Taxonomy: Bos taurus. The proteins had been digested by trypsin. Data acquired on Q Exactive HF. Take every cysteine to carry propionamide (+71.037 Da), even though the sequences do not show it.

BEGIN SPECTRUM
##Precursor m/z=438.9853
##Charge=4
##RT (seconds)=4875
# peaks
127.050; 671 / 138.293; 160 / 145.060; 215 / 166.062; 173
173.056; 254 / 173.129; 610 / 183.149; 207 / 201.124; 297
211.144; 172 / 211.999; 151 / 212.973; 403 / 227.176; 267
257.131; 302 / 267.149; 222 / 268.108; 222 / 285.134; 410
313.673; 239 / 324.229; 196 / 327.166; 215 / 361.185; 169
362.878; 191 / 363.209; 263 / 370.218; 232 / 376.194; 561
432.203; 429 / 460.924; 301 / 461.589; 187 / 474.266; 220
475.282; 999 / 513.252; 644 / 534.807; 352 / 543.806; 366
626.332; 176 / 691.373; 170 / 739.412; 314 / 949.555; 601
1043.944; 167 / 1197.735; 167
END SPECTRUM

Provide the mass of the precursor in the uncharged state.
Take the m/z, subtract 1.00728, multiply what remains by 4, and you get 1751.912 Da.

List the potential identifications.
GDTVFFHPLLIHGSGR (0.99)

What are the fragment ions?
145.060 [a2+], 173.056 [b2+], 173.129 [int. TV-CO], 183.149 [int. PL-CO], 201.124 [int. TV], 211.144 [int. PL], 227.176 [int. LL], 257.131 [y5++], 285.134 [int. FH], 313.673 [y6++], 324.229 [int. PLL], 362.878 [y10+++], 370.218 [y7++], 376.194 [y4+], 432.203 [int. FFH], 460.924 [y12+++], 475.282 [y9++], 513.252 [y5+], 534.807 [y10-H2O++], 543.806 [y10++], 626.332 [y6+], 739.412 [y7+], 949.555 [y9+]